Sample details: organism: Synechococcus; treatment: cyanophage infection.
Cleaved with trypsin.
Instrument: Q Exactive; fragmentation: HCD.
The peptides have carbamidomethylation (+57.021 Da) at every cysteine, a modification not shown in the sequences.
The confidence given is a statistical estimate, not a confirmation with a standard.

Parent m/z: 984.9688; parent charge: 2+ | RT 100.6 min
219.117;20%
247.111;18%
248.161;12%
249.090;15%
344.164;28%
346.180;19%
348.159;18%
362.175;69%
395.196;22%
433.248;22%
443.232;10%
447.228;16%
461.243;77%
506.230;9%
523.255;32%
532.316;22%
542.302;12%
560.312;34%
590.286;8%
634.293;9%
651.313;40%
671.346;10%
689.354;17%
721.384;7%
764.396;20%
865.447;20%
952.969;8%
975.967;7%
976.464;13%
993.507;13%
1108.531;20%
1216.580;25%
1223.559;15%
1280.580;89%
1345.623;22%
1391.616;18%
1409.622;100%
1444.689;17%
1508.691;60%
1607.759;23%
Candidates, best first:
1. LTM[Oxidation]VVEGDDQTLQQM[Oxidation]TK - 99%
PTMs: oxidation on M3 and oxidation on M15
Share of listed intensity explained: 99%
Residues the ladder does not order: L1-M3, T16-K17
Ion assignments: M[Oxidation]V-CO internal at 219.117, M[Oxidation]V internal at 247.111, y2+ at 248.161, TM[Oxidation] internal at 249.090, b3-H2O+ at 344.164, M[Oxidation]VV internal at 346.180, TM[Oxidation]V internal at 348.159, b3+ at 362.175, y3+ at 395.196, a4+ at 433.248, b4-H2O+ at 443.232, TM[Oxidation]VV internal at 447.228, b4+ at 461.243, y4-NH3+ at 506.230, y4+ at 523.255, a5+ at 532.316, b5-H2O+ at 542.302, b5+ at 560.312, y5-NH3+ at 634.293, y5+ at 651.313, b6-H2O+ at 671.346, b6+ at 689.354, y6+ at 764.396, y7+ at 865.447, p-CH4SO++ at 952.969, p-H2O++ at 975.967, p-H2O++ iso1 at 976.464, y8+ at 993.507, y9+ at 1108.531, y11-CH4SO+ at 1216.580, y10+ at 1223.559, y11+ at 1280.580, y12-CH4SO+ at 1345.623, y12-H2O+ at 1391.616, y12+ at 1409.622, y13-CH4SO+ at 1444.689, y13+ at 1508.691, y14+ at 1607.759